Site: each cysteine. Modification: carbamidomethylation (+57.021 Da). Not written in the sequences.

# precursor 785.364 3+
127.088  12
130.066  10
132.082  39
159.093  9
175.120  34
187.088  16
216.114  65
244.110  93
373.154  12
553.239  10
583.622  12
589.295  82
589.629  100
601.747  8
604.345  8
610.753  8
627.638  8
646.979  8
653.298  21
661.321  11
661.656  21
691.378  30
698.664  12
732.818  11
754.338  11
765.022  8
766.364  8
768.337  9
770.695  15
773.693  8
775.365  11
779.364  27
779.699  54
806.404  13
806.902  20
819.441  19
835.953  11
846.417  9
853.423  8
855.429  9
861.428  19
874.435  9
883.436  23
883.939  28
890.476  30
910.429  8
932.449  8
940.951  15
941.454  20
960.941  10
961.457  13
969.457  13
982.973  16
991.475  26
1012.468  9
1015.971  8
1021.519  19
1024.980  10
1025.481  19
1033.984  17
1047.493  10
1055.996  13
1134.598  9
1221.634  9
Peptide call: GWETDGPPAALSIMAQSTSIQR and a calcium ion in place of two protons (+37.947 Da), position not fixed by the fragments (prob. 0.90)
Neutral mass: 2353.070 Da
Fragment matches:
127.088  12 (none)
130.066  10 (none)
132.082  39 (none)
159.093  9 (Imm-W)
175.120  34 (y1)
187.088  16 (none)
216.114  65 (a2)
244.110  93 (b2)
373.154  12 (b3)
553.239  10 (none)
583.622  12 (none)
589.295  82 (none)
589.629  100 (none)
601.747  8 (none)
604.345  8 (y5)
610.753  8 (none)
627.638  8 (none)
646.979  8 (none)
653.298  21 (none)
661.321  11 (y19 3+)
661.656  21 (y19 3+ isotope)
691.378  30 (y6)
698.664  12 (none)
732.818  11 (none)
754.338  11 (none)
765.022  8 (none)
766.364  8 (y21 3+)
768.337  9 (none)
770.695  15 (none)
773.693  8 (none)
775.365  11 (none)
779.364  27 (parent-H2O 3+)
779.699  54 (parent-NH3 3+)
806.404  13 (none)
806.902  20 (none)
819.441  19 (y7)
835.953  11 (y16 2+)
846.417  9 (none)
853.423  8 (none)
855.429  9 (none)
861.428  19 (none)
874.435  9 (none)
883.436  23 (none)
883.939  28 (none)
890.476  30 (y8)
910.429  8 (none)
932.449  8 (none)
940.951  15 (y18 2+)
941.454  20 (y18 2+ isotope)
960.941  10 (none)
961.457  13 (none)
969.457  13 (none)
982.973  16 (none)
991.475  26 (y19 2+)
1012.468  9 (none)
1015.971  8 (none)
1021.519  19 (y9)
1024.980  10 (none)
1025.481  19 (none)
1033.984  17 (none)
1047.493  10 (y20-NH3 2+)
1055.996  13 (y20 2+)
1134.598  9 (y10)
1221.634  9 (y11)

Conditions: The digest was prepared with trypsin. MS/MS on Orbitrap Exploris 480, fragmentation by HCD.